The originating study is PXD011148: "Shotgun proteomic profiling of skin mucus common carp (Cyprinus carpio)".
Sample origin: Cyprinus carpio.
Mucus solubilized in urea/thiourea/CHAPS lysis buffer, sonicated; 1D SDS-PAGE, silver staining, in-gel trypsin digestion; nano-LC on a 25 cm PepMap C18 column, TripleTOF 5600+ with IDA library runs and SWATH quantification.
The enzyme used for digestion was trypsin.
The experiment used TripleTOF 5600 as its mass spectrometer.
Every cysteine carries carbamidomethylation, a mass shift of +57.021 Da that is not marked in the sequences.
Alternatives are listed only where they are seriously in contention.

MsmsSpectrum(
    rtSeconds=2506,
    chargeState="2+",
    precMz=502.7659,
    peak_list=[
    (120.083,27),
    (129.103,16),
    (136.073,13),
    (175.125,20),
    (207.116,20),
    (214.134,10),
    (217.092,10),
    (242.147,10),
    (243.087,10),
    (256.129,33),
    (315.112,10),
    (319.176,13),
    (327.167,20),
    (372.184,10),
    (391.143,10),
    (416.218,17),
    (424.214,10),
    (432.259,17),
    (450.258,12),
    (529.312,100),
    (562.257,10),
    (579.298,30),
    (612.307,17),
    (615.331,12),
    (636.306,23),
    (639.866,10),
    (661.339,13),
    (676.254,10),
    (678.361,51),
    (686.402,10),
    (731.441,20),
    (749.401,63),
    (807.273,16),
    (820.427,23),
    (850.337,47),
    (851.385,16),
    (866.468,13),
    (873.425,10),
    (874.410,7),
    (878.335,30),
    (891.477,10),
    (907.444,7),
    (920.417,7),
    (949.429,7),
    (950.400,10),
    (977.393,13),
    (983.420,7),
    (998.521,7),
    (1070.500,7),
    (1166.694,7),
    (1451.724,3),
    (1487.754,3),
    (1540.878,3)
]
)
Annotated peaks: 579.298 = y4, 678.361 = y5, 749.401 = y6, 820.427 = y7, 891.477 = y8, 256.129 = b3, 327.167 = b4, 562.257 = y4-NH3, 661.339 = y5-NH3, 120.083 = imm F
Likeliest peptide: [Acetyl]-AAAAVEFQR
Certainty: 0.90
Modifications: acetylation on the N-terminus; Elemental formula: C44H69N13O14; Mass error: +8.5 ppm; Bond coverage: 5 of 8; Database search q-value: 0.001; Order not shown by the fragments: E6-R9